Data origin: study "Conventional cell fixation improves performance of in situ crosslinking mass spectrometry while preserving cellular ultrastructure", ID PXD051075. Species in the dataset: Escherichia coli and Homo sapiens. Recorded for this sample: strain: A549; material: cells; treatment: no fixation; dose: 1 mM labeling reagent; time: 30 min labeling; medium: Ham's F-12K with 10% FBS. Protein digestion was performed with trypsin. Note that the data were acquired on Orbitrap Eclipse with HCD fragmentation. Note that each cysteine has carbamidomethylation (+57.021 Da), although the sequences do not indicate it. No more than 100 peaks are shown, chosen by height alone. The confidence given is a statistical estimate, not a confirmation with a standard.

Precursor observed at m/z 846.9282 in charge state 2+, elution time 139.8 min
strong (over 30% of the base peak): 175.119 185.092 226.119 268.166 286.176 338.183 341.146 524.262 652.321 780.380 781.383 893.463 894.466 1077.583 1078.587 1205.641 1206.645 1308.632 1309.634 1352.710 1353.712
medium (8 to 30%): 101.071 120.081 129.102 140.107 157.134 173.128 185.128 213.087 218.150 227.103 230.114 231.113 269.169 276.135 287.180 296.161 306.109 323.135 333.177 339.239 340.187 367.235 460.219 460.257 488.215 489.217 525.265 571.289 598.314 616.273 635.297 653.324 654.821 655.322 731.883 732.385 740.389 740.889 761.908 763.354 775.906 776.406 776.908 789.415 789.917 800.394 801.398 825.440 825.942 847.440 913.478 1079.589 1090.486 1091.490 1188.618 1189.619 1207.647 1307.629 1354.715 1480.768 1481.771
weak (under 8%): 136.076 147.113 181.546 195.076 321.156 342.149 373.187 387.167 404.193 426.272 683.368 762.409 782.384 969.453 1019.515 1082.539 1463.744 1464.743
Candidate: DPQFQK[+56.0262]LQQWYR
Assignment confidence: 90%
Other possibilities: nothing close
PTMs: propionylation on K6
Theoretical neutral mass: 1691.8420 Da
Precursor error: -0.1 ppm
Intensity explained: 68%
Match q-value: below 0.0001
Source protein: Glucose-6-phosphate isomerase (GPI, P06744)
Observed mass: 1691.842 Da
Residues the ladder does not order: none
Fragment matches: y8 at 1205.641; y9 at 1352.710; y7 at 1077.583; y6 at 893.463; y9 M+1 at 1353.712; y8 M+1 at 1206.645; y5 at 780.380; y7 M+1 at 1078.587; b3 at 341.146; y4 at 652.321; y6 M+1 at 894.466; y3 at 524.262; y2 at 338.183; y1 at 175.119; y5 M+1 at 781.383; internal PQ at 226.119; a2 at 185.092; Q immonium at 101.071; b4 at 488.215; b6 at 800.394; b3-H2O at 323.135; y9 M+2 at 1354.715; y8-NH3 at 1188.618; b2 at 213.087; y10 M+1 at 1481.771; y4 M+1 at 653.324; b5 at 616.273; y10 at 1480.768; y10^2 at 740.889; y8 M+2 at 1207.647; y8-NH3 M+1 at 1189.619; y11^2 M+1 at 789.917; a4 at 460.219; y5-NH3 at 763.354; y3 M+1 at 525.265; internal FQK[+56.0262] at 460.257; internal QF at 276.135; F immonium at 120.081; b7 at 913.478; y11^2 at 789.415; y7 M+2 at 1079.589; b6 M+1 at 801.398; y4-NH3 at 635.297; b4 M+1 at 489.217; Y immonium at 136.076; internal QK[+56.0262]L at 426.272; y10-NH3 at 1463.744; y10-NH3 M+1 at 1464.743; b3 M+1 at 342.149; internal PQF at 373.187; internal QFQ at 404.193; y5 M+2 at 782.384; b2-H2O at 195.076; y2-NH3 at 321.156